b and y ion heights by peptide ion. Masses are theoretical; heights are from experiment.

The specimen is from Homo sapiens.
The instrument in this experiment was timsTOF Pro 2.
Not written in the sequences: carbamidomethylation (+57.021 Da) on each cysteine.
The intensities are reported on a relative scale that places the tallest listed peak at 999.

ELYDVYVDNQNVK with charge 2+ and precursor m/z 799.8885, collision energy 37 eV
243.134:345[b2]  360.224:419[y3]  406.197:999[b3]  488.283:284[y4]  521.224:839[b4]
602.326:296[y5]  620.293:654[b5]  717.353:579[y6]  783.356:542[b6]  816.421:493[y7]
979.484:777[y8]  1078.553:284[y9]  1193.580:481[y10]

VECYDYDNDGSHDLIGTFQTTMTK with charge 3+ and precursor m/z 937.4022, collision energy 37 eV
229.118:271[b2]  248.160:210[y2]  379.201:113[y3]  389.149:999[b3]  479.239:275[y8^2]
480.249:109[y4]  507.750:40[y9^2]  552.212:275[b4]  581.296:206[y5]  620.834:182[y11^2]
667.239:283[b5]  709.355:174[y6]  728.260:198[b12^2]  746.877:182[y13^2]  785.773:117[b13^2]
790.393:178[y14^2]  818.904:186[y15^2]  830.303:190[b6]  842.315:324[b14^2]  856.423:315[y7]
876.417:154[y16^2]  898.857:344[b15^2]  927.368:218[b16^2]  933.439:384[y17^2]  945.329:40[b7]
957.471:202[y8]  977.892:97[b17^2]  990.952:336[y18^2]  1014.492:275[y9]  1059.372:178[b8]
1072.484:303[y19^2]  1115.455:93[b19^2]  1127.577:186[y10]  1129.997:307[y20^2]  1165.979:186[b20^2]
1174.399:97[b9]  1211.529:303[y21^2]  1240.661:142[y11]  1291.544:522[y22^2]  1356.065:162[y23^2]

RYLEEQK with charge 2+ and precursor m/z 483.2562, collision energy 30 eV
275.171:135[y2]  320.172:264[b2]  404.214:68[y3]  433.256:301[b3]  533.257:101[y4]
562.298:999[b4]  646.341:117[y5]  691.341:599[b5]  819.400:264[b6]

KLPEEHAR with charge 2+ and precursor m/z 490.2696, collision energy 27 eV
242.186:313[b2]  512.258:348[y4]  641.300:539[y5]  738.353:999[y6]  851.437:348[y7]

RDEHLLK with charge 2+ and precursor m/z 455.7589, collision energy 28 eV
260.197:309[y2]  373.281:132[y3]  401.178:378[b3]  510.340:198[y4]  538.237:999[b4]
639.382:187[y5]  651.321:607[b5]  754.409:55[y6]  764.405:302[b6]

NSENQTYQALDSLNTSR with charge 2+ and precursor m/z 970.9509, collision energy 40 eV
262.151:905[y2]  445.168:656[b4]  477.242:609[y4]  573.226:999[b5]  590.326:999[y5]
674.274:687[b6]  792.385:406[y7]  837.337:718[b7]  905.469:671[y8]  965.396:421[b8]
976.506:359[y9]  1036.433:172[b9]  1104.564:375[y10]